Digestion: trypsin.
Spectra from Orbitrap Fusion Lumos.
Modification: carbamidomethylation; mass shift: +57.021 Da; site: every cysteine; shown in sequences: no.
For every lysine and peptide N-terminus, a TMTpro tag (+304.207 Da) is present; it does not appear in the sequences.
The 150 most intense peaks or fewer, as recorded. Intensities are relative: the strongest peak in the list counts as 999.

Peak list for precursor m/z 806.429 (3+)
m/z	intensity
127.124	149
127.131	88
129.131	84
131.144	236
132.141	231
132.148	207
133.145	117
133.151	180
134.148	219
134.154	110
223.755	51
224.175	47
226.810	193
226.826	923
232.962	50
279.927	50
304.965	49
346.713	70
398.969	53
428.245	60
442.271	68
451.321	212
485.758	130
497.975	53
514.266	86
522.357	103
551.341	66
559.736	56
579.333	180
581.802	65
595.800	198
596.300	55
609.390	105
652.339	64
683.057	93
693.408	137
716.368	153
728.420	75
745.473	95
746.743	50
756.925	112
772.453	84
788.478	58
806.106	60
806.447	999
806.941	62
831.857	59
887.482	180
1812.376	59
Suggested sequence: HHLYN[+0.9840]GYLQVDYSAK 0.99
Formula: C99[13C]14H167N23[15N]4O31; Monoisotopic mass: 2416.2672 Da; Bonds covered: 14 of 14; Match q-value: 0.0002; Protein: Uncharacterized protein (Bd1448, Q6MN17); Taxon: Bdellovibrio bacteriovorus
Explained peaks: 451.321 = y1, 522.357 = y2, 609.390 = y3, 772.453 = y4, 887.482 = y5, 442.271 = b1, 579.333 = b2, 346.713 = b3(2+), 428.245 = b4(2+), 485.758 = b5(2+), 514.266 = b6(2+), 595.800 = b7(2+), 652.339 = b8(2+), 716.368 = b9(2+), 551.341 = a2, 127.124 = tag reporter, 127.131 = tag reporter, 129.131 = tag reporter, 131.144 = tag reporter, 132.141 = tag reporter, 132.148 = tag reporter, 133.145 = tag reporter, 133.151 = tag reporter, 134.148 = tag reporter, 134.154 = tag reporter, 596.300 = b7(2+) M+1